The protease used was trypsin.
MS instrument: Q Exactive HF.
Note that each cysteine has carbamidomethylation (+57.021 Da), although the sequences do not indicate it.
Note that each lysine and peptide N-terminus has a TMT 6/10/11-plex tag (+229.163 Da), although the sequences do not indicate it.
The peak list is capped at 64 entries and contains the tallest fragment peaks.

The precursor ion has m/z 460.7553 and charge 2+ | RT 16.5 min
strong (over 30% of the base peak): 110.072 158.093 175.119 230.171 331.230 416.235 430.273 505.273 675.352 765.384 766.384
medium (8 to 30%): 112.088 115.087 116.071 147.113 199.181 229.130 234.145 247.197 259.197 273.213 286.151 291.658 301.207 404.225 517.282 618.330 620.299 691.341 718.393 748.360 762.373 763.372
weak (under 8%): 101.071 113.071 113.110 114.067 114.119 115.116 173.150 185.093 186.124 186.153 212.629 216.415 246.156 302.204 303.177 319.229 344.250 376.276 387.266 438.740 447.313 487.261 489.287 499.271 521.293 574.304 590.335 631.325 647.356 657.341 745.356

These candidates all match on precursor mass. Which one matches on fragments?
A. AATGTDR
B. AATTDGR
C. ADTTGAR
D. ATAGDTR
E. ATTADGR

Candidate C, ADTTGAR. The b and y ions that match come to 3 for A, 3 for B, 11 for C, 3 for D and 3 for E.

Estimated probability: 0.99
Fragment matches: 112.09: imm R-NH3; 158.09: y1-NH3; 175.12: y1; 229.13: y2-NH3; 230.17: whole tag; 246.16: y2; 273.21: a1; 286.15: y3-NH3; 301.21: b1; 303.18: y3; 404.23: y4; 416.24: b2; 487.26: y5-H2O; 489.29: a3; 499.27: b3-H2O; 505.27: y5; 517.28: b3; 590.34: a4; 618.33: b4; 620.30: y6; 647.36: a5; 657.34: b5-H2O; 675.35: b5